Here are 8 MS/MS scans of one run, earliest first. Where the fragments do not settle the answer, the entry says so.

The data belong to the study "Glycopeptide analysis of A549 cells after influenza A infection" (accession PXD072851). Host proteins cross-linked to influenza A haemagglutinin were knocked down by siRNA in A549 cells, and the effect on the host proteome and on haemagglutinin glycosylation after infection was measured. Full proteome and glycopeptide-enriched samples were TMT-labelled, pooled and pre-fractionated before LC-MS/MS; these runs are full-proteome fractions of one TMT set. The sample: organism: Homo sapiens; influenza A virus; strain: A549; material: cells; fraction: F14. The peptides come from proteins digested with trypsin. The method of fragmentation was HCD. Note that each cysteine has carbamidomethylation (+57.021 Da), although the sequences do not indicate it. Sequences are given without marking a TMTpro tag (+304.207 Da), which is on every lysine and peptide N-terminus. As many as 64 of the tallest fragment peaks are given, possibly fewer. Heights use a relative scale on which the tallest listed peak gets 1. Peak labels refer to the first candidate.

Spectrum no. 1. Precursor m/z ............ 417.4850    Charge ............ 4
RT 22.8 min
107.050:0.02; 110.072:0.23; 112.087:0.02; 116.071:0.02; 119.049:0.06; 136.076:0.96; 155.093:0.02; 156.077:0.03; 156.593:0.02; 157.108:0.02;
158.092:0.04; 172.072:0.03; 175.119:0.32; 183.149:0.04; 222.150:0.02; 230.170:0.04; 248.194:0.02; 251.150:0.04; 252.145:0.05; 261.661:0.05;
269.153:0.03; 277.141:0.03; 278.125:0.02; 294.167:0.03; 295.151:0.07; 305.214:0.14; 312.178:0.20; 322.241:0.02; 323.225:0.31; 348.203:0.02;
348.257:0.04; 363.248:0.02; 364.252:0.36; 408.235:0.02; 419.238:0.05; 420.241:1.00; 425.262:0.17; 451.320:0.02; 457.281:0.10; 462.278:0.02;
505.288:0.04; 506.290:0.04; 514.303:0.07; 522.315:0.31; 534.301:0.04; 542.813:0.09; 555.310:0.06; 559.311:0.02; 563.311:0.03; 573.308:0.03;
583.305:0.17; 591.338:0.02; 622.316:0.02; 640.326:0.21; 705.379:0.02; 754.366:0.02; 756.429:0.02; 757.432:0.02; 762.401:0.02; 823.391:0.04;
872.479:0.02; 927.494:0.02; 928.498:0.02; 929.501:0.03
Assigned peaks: -
Hits: no peptide assigned
Measured neutral mass: 1665.911 Da

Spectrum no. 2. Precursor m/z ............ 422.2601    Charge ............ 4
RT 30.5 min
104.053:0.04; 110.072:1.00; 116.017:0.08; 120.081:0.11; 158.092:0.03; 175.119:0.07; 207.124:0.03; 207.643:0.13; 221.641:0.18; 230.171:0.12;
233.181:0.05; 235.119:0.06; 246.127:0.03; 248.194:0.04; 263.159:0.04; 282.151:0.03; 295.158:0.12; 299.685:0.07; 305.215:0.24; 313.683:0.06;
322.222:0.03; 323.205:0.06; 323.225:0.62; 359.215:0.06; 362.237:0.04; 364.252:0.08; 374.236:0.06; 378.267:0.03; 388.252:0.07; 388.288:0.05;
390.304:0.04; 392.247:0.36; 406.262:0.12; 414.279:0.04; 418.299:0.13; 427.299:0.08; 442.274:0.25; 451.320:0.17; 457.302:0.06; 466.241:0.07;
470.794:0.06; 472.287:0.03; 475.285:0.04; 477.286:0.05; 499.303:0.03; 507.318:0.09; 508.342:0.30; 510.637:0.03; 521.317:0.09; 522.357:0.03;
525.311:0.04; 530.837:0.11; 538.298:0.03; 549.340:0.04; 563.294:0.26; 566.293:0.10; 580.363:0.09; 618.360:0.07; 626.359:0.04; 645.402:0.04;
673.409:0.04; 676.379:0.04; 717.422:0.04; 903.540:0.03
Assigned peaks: -
Hits: no confident match
Measured neutral mass: 1685.011 Da

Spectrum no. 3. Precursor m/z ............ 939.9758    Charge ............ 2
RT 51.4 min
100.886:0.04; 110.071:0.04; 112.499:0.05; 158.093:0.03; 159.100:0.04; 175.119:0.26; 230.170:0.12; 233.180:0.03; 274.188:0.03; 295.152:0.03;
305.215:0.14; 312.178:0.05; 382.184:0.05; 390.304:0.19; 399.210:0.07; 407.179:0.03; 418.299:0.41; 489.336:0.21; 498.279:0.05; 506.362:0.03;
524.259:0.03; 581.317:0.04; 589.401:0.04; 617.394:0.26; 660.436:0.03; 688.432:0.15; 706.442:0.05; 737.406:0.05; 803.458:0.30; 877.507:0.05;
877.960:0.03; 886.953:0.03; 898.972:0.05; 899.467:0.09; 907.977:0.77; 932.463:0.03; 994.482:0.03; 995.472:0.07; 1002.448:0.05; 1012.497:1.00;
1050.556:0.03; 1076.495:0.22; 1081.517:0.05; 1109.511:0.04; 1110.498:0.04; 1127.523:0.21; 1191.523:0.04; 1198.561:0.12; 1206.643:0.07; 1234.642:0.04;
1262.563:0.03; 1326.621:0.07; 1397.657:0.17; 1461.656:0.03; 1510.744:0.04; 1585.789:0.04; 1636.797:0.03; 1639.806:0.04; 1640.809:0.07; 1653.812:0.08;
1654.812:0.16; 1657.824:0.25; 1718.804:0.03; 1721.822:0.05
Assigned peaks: -
Hits: not identified
Measured neutral mass: 1877.937 Da

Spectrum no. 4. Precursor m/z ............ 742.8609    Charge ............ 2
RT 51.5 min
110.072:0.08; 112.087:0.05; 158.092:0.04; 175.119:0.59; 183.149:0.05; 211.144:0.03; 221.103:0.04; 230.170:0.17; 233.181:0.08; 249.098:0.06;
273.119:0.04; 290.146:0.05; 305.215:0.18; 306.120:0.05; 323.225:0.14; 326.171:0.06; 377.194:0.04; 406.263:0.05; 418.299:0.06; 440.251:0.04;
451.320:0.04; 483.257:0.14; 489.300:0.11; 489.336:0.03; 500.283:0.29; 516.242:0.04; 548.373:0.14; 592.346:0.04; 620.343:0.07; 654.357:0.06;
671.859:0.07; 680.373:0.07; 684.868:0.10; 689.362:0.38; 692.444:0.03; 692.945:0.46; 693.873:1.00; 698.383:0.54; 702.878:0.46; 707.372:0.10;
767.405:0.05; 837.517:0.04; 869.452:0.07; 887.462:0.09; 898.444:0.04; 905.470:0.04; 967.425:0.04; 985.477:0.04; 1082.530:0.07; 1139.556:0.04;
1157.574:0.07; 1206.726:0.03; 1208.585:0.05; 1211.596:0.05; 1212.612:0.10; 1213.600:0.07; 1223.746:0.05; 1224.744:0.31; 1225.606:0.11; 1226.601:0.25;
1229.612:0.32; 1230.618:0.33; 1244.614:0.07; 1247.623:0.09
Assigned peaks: -
Hits: no confident match
Measured neutral mass: 1483.707 Da

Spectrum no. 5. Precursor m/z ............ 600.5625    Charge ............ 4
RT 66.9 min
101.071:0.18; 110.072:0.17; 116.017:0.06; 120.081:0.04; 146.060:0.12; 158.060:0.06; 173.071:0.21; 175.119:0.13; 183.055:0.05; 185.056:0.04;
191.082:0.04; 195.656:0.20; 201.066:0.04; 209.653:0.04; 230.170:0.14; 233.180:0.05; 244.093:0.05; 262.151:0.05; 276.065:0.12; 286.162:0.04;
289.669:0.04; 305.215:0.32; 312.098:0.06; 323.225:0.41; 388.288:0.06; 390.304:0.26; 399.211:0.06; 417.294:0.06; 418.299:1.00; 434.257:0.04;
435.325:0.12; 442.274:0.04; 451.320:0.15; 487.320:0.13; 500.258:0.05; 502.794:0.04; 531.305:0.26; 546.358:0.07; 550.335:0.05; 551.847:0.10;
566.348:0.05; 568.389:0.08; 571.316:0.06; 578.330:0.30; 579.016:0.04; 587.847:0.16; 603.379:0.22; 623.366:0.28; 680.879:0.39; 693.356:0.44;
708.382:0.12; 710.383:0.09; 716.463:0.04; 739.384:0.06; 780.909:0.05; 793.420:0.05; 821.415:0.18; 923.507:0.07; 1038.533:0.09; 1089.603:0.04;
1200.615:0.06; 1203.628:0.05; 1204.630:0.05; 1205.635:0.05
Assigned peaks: -
Hits: unassigned
Measured neutral mass: 2398.221 Da

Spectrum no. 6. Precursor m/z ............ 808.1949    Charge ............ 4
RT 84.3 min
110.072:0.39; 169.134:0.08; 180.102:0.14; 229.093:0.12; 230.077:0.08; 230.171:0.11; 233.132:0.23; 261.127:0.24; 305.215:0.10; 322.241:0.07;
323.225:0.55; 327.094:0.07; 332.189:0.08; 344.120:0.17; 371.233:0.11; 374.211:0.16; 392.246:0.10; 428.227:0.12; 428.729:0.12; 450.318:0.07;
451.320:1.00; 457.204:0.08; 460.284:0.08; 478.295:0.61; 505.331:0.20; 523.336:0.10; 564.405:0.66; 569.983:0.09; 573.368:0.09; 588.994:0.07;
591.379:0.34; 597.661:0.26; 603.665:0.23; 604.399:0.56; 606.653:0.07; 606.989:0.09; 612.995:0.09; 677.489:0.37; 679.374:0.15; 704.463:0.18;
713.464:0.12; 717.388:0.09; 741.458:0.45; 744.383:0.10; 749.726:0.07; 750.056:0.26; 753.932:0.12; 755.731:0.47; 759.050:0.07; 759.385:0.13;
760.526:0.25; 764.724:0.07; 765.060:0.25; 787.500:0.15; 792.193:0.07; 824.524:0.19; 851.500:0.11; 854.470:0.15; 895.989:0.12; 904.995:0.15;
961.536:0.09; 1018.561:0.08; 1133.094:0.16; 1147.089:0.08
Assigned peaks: -
Hits: not identified
Measured neutral mass: 3228.750 Da

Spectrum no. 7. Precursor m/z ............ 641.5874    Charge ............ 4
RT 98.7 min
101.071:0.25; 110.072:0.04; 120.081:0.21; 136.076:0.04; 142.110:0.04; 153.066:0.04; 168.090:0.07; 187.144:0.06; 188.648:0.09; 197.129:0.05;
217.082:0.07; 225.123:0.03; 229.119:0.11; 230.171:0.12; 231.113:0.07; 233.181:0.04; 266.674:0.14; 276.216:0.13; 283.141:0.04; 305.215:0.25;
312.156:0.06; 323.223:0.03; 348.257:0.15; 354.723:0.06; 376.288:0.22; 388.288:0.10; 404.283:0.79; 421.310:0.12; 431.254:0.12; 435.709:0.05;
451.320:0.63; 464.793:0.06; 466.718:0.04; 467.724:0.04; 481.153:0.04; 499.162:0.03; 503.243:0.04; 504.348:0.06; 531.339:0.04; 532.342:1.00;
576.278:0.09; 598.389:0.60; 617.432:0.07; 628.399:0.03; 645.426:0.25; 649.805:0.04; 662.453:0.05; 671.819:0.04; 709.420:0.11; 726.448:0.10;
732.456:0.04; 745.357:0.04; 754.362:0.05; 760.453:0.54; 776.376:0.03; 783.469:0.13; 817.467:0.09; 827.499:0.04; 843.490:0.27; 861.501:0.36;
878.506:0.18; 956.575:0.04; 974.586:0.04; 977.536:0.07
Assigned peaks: -
Hits: no confident match
Measured neutral mass: 2562.320 Da

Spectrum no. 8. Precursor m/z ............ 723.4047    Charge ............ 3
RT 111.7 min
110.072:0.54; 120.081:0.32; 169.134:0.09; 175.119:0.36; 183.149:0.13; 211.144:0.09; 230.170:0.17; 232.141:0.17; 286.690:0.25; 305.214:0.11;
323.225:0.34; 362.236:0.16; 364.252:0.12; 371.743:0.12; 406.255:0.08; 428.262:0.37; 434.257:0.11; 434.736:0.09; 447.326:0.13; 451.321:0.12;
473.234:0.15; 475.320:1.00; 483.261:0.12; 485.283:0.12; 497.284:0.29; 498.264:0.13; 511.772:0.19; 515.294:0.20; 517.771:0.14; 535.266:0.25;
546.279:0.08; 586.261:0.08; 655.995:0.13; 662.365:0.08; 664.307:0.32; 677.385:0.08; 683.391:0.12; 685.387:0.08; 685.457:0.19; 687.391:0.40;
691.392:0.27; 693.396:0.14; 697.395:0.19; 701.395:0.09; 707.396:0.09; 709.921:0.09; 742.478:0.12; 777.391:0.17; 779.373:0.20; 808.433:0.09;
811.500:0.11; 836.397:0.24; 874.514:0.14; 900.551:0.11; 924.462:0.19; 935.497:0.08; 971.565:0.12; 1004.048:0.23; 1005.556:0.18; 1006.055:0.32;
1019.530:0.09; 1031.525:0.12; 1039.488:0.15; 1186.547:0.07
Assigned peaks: -
Hits: none found
Measured neutral mass: 2167.192 Da